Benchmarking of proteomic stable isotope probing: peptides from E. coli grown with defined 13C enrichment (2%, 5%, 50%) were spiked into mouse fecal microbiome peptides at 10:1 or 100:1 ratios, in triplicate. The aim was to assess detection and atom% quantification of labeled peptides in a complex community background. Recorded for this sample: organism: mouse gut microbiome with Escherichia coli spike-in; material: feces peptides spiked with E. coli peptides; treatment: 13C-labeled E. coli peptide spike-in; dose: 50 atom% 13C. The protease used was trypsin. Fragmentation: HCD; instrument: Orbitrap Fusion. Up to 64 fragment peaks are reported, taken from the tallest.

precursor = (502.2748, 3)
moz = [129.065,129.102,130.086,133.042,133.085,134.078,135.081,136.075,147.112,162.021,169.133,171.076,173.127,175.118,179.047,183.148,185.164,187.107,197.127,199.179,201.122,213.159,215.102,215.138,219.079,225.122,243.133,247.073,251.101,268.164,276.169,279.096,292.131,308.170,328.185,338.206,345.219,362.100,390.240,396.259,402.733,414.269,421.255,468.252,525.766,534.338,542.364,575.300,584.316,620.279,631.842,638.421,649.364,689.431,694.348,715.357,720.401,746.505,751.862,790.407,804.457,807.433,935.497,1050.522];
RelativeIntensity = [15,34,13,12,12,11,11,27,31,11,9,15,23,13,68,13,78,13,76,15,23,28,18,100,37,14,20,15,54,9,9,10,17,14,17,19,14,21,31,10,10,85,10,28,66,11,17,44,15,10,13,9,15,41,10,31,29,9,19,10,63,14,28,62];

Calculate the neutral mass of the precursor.
Computed: 1503.803 Da. Method: (m/z − 1.00728) × 3.

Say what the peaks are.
{"147.11": "y1", "414.27": "y4", "542.36": "y5", "689.43": "y6", "345.22": "y6(2+)", "804.46": "y7", "402.73": "y7(2+)", "935.50": "y8", "468.25": "y8(2+)", "1050.52": "y9", "525.77": "y9(2+)", "575.30": "y10(2+)", "631.84": "y11(2+)", "243.13": "b2", "129.10": "y1-H2O", "130.09": "y1-NH3", "396.26": "y4-H2O", "225.12": "b2-H2O", "338.21": "b3-H2O", "215.14": "a2", "185.16": "internal LV-CO", "187.11": "internal VD-CO", "213.16": "internal LV", "215.10": "internal VD", "219.08": "internal DM-CO", "247.07": "internal DM", "268.16": "internal PGI", "276.17": "internal FK", "328.19": "internal LVD", "362.10": "internal DMD"}

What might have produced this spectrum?
EILVDMDFKPGIK [firm, 99%]